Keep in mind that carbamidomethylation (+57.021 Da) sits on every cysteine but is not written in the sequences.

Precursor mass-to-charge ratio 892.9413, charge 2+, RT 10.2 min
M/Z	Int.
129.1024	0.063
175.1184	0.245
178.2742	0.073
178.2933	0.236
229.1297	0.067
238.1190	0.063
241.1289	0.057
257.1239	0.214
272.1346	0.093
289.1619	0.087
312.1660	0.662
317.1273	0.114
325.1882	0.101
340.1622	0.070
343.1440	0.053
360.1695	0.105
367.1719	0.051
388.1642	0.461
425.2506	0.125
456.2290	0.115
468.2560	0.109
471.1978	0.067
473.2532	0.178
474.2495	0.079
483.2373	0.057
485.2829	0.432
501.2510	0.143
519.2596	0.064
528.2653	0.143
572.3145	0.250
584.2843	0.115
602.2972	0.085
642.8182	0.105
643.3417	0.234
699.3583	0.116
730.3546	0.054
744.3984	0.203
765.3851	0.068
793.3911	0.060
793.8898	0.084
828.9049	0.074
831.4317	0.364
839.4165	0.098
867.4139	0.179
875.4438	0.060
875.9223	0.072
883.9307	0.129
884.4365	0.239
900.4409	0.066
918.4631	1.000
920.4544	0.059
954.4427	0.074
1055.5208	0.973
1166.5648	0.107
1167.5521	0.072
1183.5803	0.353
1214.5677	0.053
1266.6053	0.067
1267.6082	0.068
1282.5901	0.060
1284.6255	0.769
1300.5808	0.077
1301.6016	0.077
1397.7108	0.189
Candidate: AGAGMITQHSSTASPVNR
Certainty: 99%
Molecular formula: C72H121N25O26S | Mass error: +2.5 ppm | Intensity explained: 75% | Bond coverage: 14 of 17 | From protein: SAFB-like transcription modulator (Sltm, Q8CH25) | Location: 986-1003 | Organism: Mus musculus | Observed mass: 1783.868 Da
Assignments:
175.1184	y1
229.1297	a4
257.1239	b4
272.1346	y2-NH3
289.1619	y2
317.1273	GAGM internal
360.1695	a5
367.1719	TQH internal
388.1642	b5
468.2560	y4-NH3
473.2532	a6
483.2373	b6-H2O
485.2829	y4
501.2510	b6
519.2596	y10-H2O 2+
528.2653	y10 2+
572.3145	y5
584.2843	b7-H2O
602.2972	b7
642.8182	y12 2+
699.3583	y13 2+
730.3546	b8
744.3984	y7
793.3911	y15 2+
793.8898	y15 2+ isotope
828.9049	y16 2+
831.4317	y8
839.4165	a9
867.4139	b9
883.9307	precursor-H2O 2+
884.4365	precursor-H2O 2+ isotope
918.4631	y9
954.4427	b10
1055.5208	y10
1183.5803	y11
1267.6082	y12-NH3
1282.5901	b14-H2O
1284.6255	y12
1397.7108	y13

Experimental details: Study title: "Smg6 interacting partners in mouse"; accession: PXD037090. The sample originates from Mus musculus. The sample: material: chromatoid body from testis; genotype: Smg6 germ-cell conditional knockout (Ngn3-Cre); extract: DDX4 immunoprecipitation (chromatoid body isolation). Peptides were generated by digestion with trypsin. Tandem mass spectra were obtained on LTQ Orbitrap Elite by means of HCD fragmentation.